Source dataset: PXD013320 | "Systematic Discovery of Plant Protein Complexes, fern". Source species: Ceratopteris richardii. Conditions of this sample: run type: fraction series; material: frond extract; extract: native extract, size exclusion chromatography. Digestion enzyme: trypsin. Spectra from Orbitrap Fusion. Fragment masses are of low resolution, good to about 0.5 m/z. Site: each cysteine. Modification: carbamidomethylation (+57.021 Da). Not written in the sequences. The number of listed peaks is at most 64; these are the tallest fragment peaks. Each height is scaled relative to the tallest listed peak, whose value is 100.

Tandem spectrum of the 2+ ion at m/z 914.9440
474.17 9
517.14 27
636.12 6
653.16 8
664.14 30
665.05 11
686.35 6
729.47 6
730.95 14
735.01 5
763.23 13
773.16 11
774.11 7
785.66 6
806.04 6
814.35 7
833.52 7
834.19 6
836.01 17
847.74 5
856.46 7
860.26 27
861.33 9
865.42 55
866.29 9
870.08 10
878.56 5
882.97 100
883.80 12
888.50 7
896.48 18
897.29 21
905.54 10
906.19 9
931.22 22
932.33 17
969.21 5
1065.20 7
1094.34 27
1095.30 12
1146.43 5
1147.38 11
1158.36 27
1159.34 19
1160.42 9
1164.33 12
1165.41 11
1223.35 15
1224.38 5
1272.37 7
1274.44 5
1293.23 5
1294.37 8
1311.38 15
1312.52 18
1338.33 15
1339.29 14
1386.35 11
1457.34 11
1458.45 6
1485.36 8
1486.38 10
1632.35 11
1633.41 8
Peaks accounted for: 474.17 (y4) | 686.35 (y6) | 773.16 (y7) | 860.26 (y8) | 931.22 (y9) | 1094.34 (y10) | 1223.35 (y11) | 1338.33 (y12) | 1485.36 (y13) | 865.42 (y15++) | 735.01 (b6) | 969.21 (b8) | 870.08 (a7) | 905.54 (precursor-H2O++) | 774.11 (y7 isotope) | 861.33 (y8 isotope) | 1095.30 (y10 isotope) | 1224.38 (y11 isotope) | 1339.29 (y12 isotope)
Candidate sequences:
- VPFM(+15.99)DEYASSLVEAVR 99%
Theoretical neutral mass: 1827.8713 Da
Mass error: +1.2 ppm
Share of listed intensity explained: 32%
Protein match: phosphoglucomutase (alpha-D-glucose-1,6-bisphosphate-dependent) (KP509_39G013100, A0A8T2PY76)
Order taken from the database: P2-F3, L11-V12, E13-R16